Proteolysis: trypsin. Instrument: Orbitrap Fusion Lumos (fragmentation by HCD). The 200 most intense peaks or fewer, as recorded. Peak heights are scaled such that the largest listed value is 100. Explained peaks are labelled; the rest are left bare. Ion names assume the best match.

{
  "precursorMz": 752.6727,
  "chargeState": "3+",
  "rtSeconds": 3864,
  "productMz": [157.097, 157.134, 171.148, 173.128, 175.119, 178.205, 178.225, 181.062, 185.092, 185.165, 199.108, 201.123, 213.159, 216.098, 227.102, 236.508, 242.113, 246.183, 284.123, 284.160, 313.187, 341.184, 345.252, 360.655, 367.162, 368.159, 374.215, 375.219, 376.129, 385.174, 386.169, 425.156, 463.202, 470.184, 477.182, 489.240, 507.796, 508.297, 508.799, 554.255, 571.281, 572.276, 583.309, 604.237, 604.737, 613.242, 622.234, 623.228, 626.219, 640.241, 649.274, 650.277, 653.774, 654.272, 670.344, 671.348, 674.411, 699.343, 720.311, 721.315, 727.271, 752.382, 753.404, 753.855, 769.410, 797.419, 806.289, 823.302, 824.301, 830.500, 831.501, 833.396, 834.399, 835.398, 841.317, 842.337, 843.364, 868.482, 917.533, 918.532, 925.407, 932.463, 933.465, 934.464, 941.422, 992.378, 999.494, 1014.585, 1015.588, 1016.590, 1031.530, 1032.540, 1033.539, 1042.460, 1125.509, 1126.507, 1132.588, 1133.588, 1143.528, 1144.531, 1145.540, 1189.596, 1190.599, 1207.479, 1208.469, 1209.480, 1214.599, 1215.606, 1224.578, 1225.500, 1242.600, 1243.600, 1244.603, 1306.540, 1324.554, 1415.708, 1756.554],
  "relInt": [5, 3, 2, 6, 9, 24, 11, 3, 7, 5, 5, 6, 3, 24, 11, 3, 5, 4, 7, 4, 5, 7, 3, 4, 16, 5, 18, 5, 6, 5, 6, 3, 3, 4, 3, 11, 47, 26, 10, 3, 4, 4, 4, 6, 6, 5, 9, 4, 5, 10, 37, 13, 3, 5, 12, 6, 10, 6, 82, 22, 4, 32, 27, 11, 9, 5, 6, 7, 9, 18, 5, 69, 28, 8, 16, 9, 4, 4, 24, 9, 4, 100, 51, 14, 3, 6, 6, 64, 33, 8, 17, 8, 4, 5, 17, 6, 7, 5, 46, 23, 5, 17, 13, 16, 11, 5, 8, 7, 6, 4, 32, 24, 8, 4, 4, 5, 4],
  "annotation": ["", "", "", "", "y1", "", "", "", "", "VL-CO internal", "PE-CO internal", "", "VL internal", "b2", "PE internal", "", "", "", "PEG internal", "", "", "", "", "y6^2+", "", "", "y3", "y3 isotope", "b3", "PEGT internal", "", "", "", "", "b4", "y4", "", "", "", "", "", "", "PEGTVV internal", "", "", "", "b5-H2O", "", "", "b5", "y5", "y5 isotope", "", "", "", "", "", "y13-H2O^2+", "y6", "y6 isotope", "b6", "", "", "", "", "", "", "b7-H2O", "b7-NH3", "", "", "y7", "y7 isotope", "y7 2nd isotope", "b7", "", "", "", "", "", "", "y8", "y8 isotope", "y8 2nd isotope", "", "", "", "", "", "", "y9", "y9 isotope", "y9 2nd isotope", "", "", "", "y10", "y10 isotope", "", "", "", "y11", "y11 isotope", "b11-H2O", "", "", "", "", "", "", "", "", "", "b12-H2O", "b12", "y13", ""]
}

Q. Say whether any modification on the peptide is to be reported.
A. Yes. Reportable: carbamidomethylation on C3 and carbamidomethylation on C16.

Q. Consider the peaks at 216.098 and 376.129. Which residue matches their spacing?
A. A gap of 160.031 fits cysteine (C) with carbamidomethylation, residue mass 160.031.

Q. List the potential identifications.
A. SQC(cam)TYSNPEGTVVLAC(cam)DQAR, 99%
Likely interfering peptide: VTTVASHTSDSGVPSGVTEVVVK [z=3] - b2 201.12, y2 246.18, y3 345.25, y6 674.41, b8 797.42, y8 830.50, y9 917.53, y10 1014.59, b12 1143.53, b13 1242.60